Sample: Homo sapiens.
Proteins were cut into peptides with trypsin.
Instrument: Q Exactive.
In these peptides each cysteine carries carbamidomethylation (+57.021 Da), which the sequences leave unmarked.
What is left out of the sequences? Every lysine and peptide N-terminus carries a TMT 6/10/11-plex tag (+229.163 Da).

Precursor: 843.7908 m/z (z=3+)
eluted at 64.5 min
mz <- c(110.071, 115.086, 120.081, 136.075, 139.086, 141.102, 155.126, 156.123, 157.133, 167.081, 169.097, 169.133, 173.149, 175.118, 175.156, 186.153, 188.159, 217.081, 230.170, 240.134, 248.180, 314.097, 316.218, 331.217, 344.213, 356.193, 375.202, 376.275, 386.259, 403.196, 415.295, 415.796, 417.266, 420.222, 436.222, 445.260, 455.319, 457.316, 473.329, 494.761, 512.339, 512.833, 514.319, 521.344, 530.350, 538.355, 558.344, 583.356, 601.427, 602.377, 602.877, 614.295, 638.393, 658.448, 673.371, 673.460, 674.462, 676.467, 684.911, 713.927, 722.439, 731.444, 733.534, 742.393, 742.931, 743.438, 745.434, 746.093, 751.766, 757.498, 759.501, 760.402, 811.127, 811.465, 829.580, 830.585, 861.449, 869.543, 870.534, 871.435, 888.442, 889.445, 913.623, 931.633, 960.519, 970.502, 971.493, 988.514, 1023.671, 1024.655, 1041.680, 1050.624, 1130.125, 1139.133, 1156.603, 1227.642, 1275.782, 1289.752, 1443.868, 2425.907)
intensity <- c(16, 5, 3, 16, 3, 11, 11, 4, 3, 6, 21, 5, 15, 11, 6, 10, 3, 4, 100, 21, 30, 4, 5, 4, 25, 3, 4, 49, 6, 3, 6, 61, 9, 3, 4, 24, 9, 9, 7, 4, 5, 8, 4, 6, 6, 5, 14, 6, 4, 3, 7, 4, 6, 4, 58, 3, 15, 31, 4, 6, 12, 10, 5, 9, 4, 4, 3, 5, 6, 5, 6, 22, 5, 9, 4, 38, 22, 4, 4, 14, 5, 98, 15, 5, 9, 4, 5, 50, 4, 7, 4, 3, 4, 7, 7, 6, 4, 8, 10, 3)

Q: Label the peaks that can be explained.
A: 376.28 = y1 +K; 733.53 = y2 +K; 830.59 = y3 +P; 415.80 = y3 2+; 344.21 = b1 +N; 445.26 = b2 +T; 558.34 = b3 +L; 673.37 = b4 +D; 760.40 = b5 +S; 889.45 = b6 +E; 988.51 = b7 +V; 1156.60 = b9 +PA; 1227.64 = b10 +A; 913.62 = y4-H3PO4; 457.32 = y4-H3PO4 2+; 1041.68 = y5-H3PO4; 521.34 = y5-H3PO4 2+; 602.88 = y6-H3PO4 2+; 1275.78 = y7-H3PO4; 638.39 = y7-H3PO4 2+; 1443.87 = y9-H3PO4; 722.44 = y9-H3PO4 2+; 742.39 = b5-H2O; 871.44 = b6-H2O; 970.50 = b7-H2O; 971.49 = b7-NH3; 316.22 = a1; 417.27 = a2; 530.35 = a3; 861.45 = a6; 960.52 = a7; 811.13 = parent-H3PO4 3+; 141.10 = int PA-CO; 169.10 = int PA; 217.08 = int SE; 240.13 = int PAA; 403.20 = int PAAY; 455.32 = int PK; 136.08 = imm. Y; 230.17 = tag ion; 811.47 = parent-H3PO4 3+ M+1

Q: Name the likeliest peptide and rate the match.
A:
1. NTLDSEVPAAYQT(ph)PKK, 0.99

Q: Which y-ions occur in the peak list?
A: y1, y2 and y3.

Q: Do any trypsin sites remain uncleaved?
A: 1 (after K15).

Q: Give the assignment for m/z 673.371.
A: Assignment for m/z 673.371: b4, i.e. the first 4 residues (NTLD), charge 1+.

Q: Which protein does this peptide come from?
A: Treslin (TICRR, Q7Z2Z1), residues 1093 to 1108.